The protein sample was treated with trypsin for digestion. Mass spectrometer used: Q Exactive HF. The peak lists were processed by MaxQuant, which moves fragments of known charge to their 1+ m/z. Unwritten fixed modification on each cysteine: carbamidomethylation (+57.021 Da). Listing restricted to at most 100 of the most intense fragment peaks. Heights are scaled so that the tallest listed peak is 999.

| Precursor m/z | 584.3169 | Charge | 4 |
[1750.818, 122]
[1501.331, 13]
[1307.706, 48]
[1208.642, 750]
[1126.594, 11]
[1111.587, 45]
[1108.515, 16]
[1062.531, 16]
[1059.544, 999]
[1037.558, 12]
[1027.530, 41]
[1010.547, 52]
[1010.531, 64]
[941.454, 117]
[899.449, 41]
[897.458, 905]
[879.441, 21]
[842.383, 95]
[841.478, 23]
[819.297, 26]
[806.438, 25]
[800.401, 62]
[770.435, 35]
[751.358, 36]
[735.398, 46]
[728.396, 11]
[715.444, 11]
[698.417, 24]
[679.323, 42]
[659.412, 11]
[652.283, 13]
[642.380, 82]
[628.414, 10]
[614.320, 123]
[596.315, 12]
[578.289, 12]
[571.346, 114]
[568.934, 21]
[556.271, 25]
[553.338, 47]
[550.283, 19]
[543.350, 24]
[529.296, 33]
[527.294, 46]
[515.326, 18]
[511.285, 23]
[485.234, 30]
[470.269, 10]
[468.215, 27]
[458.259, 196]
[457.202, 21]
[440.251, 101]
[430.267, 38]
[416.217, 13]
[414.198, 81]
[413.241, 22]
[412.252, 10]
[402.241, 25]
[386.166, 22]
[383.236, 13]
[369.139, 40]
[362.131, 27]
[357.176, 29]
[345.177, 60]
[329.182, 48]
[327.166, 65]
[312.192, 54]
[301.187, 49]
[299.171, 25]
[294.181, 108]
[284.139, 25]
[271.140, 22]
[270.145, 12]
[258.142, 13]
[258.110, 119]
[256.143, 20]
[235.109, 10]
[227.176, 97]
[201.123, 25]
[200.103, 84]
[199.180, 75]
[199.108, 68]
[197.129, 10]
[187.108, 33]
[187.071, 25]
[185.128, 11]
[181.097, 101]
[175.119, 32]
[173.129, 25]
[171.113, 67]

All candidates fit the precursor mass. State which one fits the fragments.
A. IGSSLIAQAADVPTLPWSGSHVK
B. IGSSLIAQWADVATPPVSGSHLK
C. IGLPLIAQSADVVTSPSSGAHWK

(A)
Matched b and y ions per candidate: 20 for A, 8 for B and 2 for C.

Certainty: confident
Assigned peaks:
b2+: 171.113
SL-CO internal: 173.129
PT-H2O internal: 181.097
IA internal: 185.128
AD internal: 187.071
VP internal: 197.129
PT internal: 199.108
LI-CO internal: 199.180
AQ internal: 200.103
SL internal: 201.123
LI internal: 227.176
PW-CO internal: 256.143
AAD internal: 258.110
b3+: 258.142
AQA internal: 271.140
PW internal: 284.139
PTL-H2O internal: 294.181
PTL internal: 312.192
b4-H2O+: 327.166
b4+: 345.177
AADV internal: 357.176
y3+: 383.236
QAAD internal: 386.166
a5+: 430.267
b5-H2O+: 440.251
b5+: 458.259
y4+: 470.269
y5+: 527.294
a6+: 543.350
b6-H2O+: 553.338
b6+: 571.346
y6-H2O+: 596.315
y6+: 614.320
b7+: 642.380
PWSGSH internal: 652.283
b8+: 770.435
y7+: 800.401
b9+: 841.478
y8-H2O+: 879.441
y8+: 897.458
b11-NH3+: 1010.531
y9+: 1010.547
b11+: 1027.530
y10+: 1111.587
b12+: 1126.594
y11+: 1208.642
y12+: 1307.706